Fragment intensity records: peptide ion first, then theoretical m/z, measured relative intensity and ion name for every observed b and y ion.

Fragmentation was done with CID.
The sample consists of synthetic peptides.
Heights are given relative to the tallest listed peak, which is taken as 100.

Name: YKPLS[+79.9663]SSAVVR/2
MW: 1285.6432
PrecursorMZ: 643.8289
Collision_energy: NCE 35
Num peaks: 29
266.166 1 y5(2+)
274.187 6 y2
292.166 61 b2
309.682 2 y6(2+)
335.154 1 b5(2+)
373.256 9 y3
378.670 5 b6(2+)
389.218 2 b3
393.181 2 y7(2+)
422.186 2 b7(2+)
444.293 6 y4
449.723 32 y8(2+)
457.705 2 b8(2+)
498.250 56 y9(2+)
502.302 6 b4
507.239 3 b9(2+)
531.325 9 y5
556.773 5 b10(2+)
562.297 8 y10(2+)
618.357 17 y6
669.301 3 b5
756.333 2 b6
785.355 9 y7
843.365 1 b7
898.439 42 y8
914.402 3 b8
995.492 100 y9
1013.470 5 b9
1112.539 11 b10

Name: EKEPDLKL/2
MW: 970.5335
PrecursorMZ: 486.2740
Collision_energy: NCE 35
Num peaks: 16
242.624 9 b4(2+)
258.145 12 b2
260.197 18 y2
300.137 2 b5(2+)
356.679 9 b6(2+)
357.705 9 y6(2+)
373.281 100 y3
387.187 35 b3
420.727 98 b7(2+)
421.753 80 y7(2+)
585.361 36 y5
599.267 43 b5
712.351 11 b6
714.403 23 y6
840.446 10 b7
842.498 2 y7

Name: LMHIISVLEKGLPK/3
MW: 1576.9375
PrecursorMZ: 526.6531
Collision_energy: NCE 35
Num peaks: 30
244.166 9 y2
245.132 6 b2
248.141 5 b4(2+)
271.687 2 y5(2+)
336.208 2 y6(2+)
357.250 5 y3
382.191 15 b3
392.750 8 y7(2+)
397.733 3 b7(2+)
414.271 12 y4
442.284 6 y8(2+)
454.275 5 b8(2+)
485.800 11 y9(2+)
495.275 11 b4
518.797 17 b9(2+)
542.366 27 y5
598.884 42 y11(2+)
608.359 5 b5
611.355 11 b11(2+)
667.414 100 y12(2+)
671.409 12 y6
695.391 6 b6
716.423 5 b13(2+)
732.934 8 y13(2+)
784.493 8 y7
794.459 5 b7
907.543 3 b8
970.593 3 y9
1036.586 3 b9
1083.677 5 y10

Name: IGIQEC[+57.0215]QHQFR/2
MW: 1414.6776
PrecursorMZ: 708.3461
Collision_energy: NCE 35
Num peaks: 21
284.197 1 b3
322.187 10 y2
412.255 7 b4
438.201 3 y6(2+)
450.246 24 y3
502.722 4 y7(2+)
541.298 3 b5
566.751 9 y8(2+)
587.305 100 y4
623.293 21 y9(2+)
651.804 37 y10(2+)
701.329 4 b6
715.363 6 y5
829.387 6 b7
875.394 30 y6
966.446 14 b8
1004.437 43 y7
1094.505 14 b9
1132.495 11 y8
1241.573 14 b10
1245.579 1 y9

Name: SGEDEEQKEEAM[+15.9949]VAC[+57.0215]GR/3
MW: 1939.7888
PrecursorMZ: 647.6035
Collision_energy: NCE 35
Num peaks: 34
232.140 5 y2
274.103 4 b3
355.160 12 y6(2+)
389.130 7 b4
390.678 13 y7(2+)
392.171 29 y3
455.199 2 y8(2+)
463.208 100 y4
516.709 6 b9(2+)
518.173 9 b5
519.721 2 y9(2+)
562.277 53 y5
581.231 19 b10(2+)
583.768 25 y10(2+)
616.749 28 b11(2+)
690.267 46 b12(2+)
709.312 34 y6
712.319 28 y12(2+)
739.801 61 b13(2+)
775.274 36 b7
776.840 26 y13(2+)
780.349 21 y7
834.354 42 y14(2+)
855.335 10 b15(2+)
883.846 2 b16(2+)
898.875 7 y15(2+)
903.369 6 b8
909.392 4 y8
927.386 2 y16(2+)
1032.412 5 b9
1038.434 1 y9
1161.454 9 b10
1232.491 6 b11
1379.527 1 b12

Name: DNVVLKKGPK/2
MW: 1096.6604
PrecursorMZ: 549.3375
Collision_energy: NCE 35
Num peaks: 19
230.077 7 b2
244.166 2 y2
301.187 6 y3
329.146 6 b3
385.268 2 y7(2+)
428.214 6 b4
429.282 6 y4
434.803 10 y8(2+)
476.285 5 b9(2+)
491.824 100 y9(2+)
541.298 79 b5
557.377 4 y5
669.393 1 b6
670.461 10 y6
769.529 11 y7
797.488 4 b7
854.509 3 b8
868.598 2 y8
951.562 6 b9